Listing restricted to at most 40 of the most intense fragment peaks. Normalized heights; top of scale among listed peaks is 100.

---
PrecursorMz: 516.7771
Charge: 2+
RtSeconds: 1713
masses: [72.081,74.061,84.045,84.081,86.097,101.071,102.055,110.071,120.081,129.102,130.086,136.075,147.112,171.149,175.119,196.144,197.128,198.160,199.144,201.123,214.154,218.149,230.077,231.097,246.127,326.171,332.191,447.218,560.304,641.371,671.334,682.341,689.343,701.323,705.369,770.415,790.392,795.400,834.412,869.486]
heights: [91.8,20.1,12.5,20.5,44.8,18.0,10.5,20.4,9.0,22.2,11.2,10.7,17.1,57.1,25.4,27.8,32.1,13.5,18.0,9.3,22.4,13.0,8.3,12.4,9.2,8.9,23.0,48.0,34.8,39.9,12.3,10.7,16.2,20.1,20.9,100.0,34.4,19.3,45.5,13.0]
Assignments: y1+ +R 175.119 | y6+ 705.369 | y7+ +E 834.412 | b2+ +VV 199.144 | y6-CH4SO+ 641.371 | y7-CH4SO+ 770.415 | y8-CH4SO+ 869.486 | a2+ 171.149 | immonium V 72.081 | immonium E-H2O 84.045 | immonium L/I 86.097 | immonium E 102.055
Ranked matches:
* VVEGM(ox)NIVR: 90%
Mods: oxidation on M5; Molecular formula: C43H77N13O14S; Backbone bonds with an ion: 3 of 8; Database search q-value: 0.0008; Precursor neutral mass: 1031.540 Da; Stretches of unproven order: G4-V8

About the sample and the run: The sample derives from Schistosoma mansoni. The sample: material: esophageal fragment of adult worm; time: adult, 45 days after mouse infection. Digested with trypsin. These spectra were measured on Q Exactive HF.